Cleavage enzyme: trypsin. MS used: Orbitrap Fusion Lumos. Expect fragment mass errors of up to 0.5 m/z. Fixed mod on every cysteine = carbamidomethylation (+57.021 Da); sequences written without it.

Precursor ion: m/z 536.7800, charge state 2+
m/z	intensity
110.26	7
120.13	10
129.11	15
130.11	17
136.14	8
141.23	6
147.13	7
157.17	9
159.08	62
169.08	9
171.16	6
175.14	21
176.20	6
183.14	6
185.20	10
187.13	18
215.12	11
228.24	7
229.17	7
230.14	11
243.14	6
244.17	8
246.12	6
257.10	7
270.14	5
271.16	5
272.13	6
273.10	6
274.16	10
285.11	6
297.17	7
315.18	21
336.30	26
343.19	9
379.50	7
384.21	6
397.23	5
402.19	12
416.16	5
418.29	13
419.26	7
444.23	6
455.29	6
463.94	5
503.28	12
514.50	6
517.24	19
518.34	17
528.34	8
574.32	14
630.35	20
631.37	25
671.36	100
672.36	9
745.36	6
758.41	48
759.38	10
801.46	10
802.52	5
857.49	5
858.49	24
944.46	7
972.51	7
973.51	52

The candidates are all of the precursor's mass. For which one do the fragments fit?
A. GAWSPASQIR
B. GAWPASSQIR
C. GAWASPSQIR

Selected: A, GAWSPASQIR. The matched b and y ions number 12 for A, 8 for B and 8 for C.

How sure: 0.99
Assignments:
129.11 b2
157.17 y1-H2O
159.08 Imm-W
175.14 y1
270.14 y2-H2O
297.17 b3-H2O
315.18 b3
336.30 y6(2+)
384.21 b4-H2O
402.19 b4
416.16 y3
503.28 y4
574.32 y5
671.36 y6
672.36 y6 isotope
758.41 y7
759.38 y7 isotope
944.46 y8